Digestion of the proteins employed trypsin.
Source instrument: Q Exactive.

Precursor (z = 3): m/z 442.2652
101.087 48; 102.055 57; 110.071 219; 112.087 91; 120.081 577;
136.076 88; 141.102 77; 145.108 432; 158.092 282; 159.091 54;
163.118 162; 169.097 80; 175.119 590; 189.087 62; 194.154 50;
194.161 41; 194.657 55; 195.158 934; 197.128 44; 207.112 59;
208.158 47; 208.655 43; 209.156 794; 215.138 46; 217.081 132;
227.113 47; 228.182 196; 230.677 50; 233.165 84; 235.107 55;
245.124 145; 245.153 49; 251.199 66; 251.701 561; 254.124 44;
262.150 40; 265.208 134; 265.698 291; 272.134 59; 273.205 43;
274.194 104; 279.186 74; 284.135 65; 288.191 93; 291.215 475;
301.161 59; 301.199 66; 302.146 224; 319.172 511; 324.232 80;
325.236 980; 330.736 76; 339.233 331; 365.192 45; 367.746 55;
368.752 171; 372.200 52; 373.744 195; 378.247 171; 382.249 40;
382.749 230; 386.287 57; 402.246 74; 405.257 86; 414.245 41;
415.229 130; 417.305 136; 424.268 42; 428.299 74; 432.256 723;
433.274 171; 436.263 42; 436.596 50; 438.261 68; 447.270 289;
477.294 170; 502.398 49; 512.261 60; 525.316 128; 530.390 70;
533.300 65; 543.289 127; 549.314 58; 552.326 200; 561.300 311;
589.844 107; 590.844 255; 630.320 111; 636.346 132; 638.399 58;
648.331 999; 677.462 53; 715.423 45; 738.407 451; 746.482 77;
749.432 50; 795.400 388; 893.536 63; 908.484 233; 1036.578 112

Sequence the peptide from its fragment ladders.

Neutral precursor mass: 1323.774 Da, from m/z 442.2652 at charge 3+.

y ions: C-terminus first, starting mass water plus a proton (19.018):
y1 175.119: +156.101 = R
y2 262.150: +87.031 = S
y3 319.172: +57.022 = G
y4 432.256: +113.084 = L/I
y5 561.300: +129.044 = E
y6 648.331: +87.031 = S
y7 795.400: +147.069 = F
y8 908.484: +113.084 = L/I
From the last y ion to the whole peptide (MH+): 416.30 = K(+144.10) with the terminal +144.10

The b series is read from the N-terminus and starts from a proton (1.007):
b1 417.305: +416.298 = K(+144.10) with the terminal +144.10
b2 530.390: +113.085 = L/I
b3 677.462: +147.072 = F
b5 893.536: +216.074 = tentatively D + T, or E + S, order unknown

Result: [iTRAQ4plex]-K[iTRAQ4plex]LFSELGSR, 1323.775 Da (calculated). The steps do not tell L from I, so the letters chosen there are not shown by the ladders.

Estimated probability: 0.99
Ions assigned: 102.055: immonium E, 112.087: immonium R-NH3, 120.081: immonium F, 145.108: cleaved tag, 158.092: y1-NH3, 175.119: y1, 189.087: int(SE-CO), 207.112: int(FS-CO), 209.156: b1^2+, 217.081: int(SE), 235.107: int(FS), 245.124: y2-NH3, 262.150: y2, 265.698: b2^2+, 301.161: y3-H2O, 302.146: y3-NH3, 319.172: y3, 339.233: b3^2+, 373.744: b4-H2O^2+, 382.749: b4^2+, 414.245: y4-H2O, 415.229: y4-NH3, 417.305: b1, 432.256: y4, 436.263: precursor-H2O^3+, 436.596: precursor-H2O^3+ isotope, 438.261: b5-H2O^2+, 447.270: b5^2+, 502.398: a2, 530.390: b2, 543.289: y5-H2O, 561.300: y5, 630.320: y6-H2O, 648.331: y6, 677.462: b3, 746.482: b4-H2O, 795.400: y7, 893.536: b5, 908.484: y8